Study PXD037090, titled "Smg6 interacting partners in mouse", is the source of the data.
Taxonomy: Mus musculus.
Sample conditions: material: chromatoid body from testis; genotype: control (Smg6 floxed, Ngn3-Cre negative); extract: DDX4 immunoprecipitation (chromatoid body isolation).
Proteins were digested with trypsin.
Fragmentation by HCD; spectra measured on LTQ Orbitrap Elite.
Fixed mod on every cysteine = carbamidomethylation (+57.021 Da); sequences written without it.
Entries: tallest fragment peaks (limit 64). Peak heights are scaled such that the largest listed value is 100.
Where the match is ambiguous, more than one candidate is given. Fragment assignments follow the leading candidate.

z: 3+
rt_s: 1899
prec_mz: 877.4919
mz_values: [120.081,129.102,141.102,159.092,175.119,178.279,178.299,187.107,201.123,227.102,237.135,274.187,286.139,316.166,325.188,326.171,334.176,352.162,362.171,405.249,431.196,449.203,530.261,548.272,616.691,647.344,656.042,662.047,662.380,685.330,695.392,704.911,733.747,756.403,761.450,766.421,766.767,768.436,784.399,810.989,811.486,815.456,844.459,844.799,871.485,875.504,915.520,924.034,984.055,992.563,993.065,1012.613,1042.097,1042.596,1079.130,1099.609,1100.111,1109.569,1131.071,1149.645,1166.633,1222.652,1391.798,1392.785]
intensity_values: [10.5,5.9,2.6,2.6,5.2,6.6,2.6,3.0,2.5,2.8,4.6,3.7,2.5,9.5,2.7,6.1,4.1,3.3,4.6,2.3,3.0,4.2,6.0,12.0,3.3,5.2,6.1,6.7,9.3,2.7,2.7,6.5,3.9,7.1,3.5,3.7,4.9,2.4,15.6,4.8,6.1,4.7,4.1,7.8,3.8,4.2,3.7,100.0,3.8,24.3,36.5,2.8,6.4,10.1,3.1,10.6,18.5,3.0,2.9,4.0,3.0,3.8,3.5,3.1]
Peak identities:
175.119: y1 +R
704.911: y12(2+)
761.450: y13(2+) +I
810.989: y14(2+) +V
875.504: y15(2+) +E
924.034: y16(2+) +P
992.563: y17(2+) +H
1042.097: y18(2+) +V
1099.609: y19(2+) +D
815.456: y21(3+) +FV
187.107: b2 +VS
334.176: b3 +F
548.272: b5 +VD
647.344: b6 +V
784.399: b7 +H
1109.569: b10 +PEV
1222.652: b11 +I
1391.798: y12-17
915.520: y16-17(2+)
984.055: y17-17(2+)
316.166: b3-18
530.261: b5-18
756.403: a7
871.485: precursor-18(3+)
227.102: int. PE
237.135: int. VH
325.188: int. PVQ
326.171: int. PEV
352.162: int. DVH
362.171: int. FVD
449.203: int. SFVD
120.081: imm F
159.092: imm W
811.486: y14(2+) 13C
993.065: y17(2+) 13C
1042.596: y18(2+) 13C
1100.111: y19(2+) 13C
Suggested sequence: VSFVDVHPEVIPVQLWGLVGQRR
ID confidence: secure
Other candidates: -
Theoretical neutral mass: 2629.4493 Da
Intensity explained: 77%
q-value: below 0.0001
Source protein: Tudor domain-containing protein 6 (Tdrd6, P61407)
Location: 18-40
Protein's organism: Mus musculus